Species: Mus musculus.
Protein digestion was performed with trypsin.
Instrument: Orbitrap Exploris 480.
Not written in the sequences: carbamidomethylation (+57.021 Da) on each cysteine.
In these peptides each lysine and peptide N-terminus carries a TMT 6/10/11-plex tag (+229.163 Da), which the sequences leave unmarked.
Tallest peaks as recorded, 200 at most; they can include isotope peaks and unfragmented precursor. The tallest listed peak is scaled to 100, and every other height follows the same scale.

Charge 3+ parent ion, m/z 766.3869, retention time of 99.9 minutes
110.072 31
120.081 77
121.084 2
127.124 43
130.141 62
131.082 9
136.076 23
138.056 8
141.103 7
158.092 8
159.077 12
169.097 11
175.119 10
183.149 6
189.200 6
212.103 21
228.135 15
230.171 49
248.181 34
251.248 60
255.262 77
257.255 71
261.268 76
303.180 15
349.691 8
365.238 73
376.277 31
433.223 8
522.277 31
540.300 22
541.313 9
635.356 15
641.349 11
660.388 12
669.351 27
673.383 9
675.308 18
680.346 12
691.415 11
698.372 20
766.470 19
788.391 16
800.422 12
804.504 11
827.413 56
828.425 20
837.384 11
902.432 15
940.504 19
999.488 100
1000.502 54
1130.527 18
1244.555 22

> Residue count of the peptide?
17 amino acid residues.

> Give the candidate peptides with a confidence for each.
{"SAFYEILNMPNLNEEQR": "almost certain"}

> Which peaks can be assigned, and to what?
120.08: immonium F | 121.08: immonium F iso1 | 127.12: reporter ion | 130.14: reporter ion | 136.08: immonium Y | 158.09: y1-17 | 175.12: y1 | 230.17: whole tag | 303.18: y2 | 675.31: y5 | 698.37: b4 | 788.39: y6 | 827.41: b5 | 902.43: y7 | 940.50: b6 | 999.49: y8 | 1130.53: y9

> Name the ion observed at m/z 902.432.
Peak at m/z 902.432, assigned y7: the last 7 residues (NLNEEQR), charge 1+.

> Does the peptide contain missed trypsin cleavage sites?
Zero.

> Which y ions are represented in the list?
y1, y2, y5, y6, y7, y8 and y9.